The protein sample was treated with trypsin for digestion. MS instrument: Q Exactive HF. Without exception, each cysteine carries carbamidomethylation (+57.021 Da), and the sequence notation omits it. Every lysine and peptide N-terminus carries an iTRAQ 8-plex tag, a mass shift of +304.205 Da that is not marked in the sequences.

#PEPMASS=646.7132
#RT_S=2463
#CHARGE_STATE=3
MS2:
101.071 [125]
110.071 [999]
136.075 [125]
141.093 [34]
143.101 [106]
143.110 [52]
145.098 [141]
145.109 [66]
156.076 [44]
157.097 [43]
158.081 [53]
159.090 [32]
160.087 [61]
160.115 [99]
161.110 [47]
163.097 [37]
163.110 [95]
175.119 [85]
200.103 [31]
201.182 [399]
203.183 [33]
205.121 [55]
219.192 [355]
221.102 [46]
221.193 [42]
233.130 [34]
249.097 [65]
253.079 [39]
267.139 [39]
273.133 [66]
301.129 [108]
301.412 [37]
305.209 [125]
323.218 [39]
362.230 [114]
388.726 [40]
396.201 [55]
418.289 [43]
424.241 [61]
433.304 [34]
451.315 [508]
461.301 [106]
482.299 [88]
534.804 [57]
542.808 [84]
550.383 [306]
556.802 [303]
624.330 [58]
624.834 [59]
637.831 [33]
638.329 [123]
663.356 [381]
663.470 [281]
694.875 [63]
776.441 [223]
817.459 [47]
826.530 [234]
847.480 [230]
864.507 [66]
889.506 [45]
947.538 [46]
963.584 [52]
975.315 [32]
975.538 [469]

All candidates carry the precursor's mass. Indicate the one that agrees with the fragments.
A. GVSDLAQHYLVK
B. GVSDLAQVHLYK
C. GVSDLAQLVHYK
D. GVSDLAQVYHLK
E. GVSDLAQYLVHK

GVSDLAQHYLVK, candidate A. b and y ions with a match: 15 for A, 9 for B, 9 for C, 9 for D and 9 for E.

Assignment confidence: 0.99
Matched peaks:
imm H: 110.07
y1+: 451.32
b7+: 975.54
b4+: 663.36
y2+: 550.38
b8++: 556.80
y3+: 663.47
y4+: 826.53
b6+: 847.48
b5+: 776.44
intact tag: 305.21
imm Q: 101.07
imm Y: 136.08
b9++: 638.33
b1+: 362.23
internal-HY: 301.13
b2+: 461.30
y5++: 482.30
internal-HY-CO: 273.13
b10++: 694.88
y5+: 963.58
a7+: 947.54
a2+: 433.30
internal-AQ: 200.10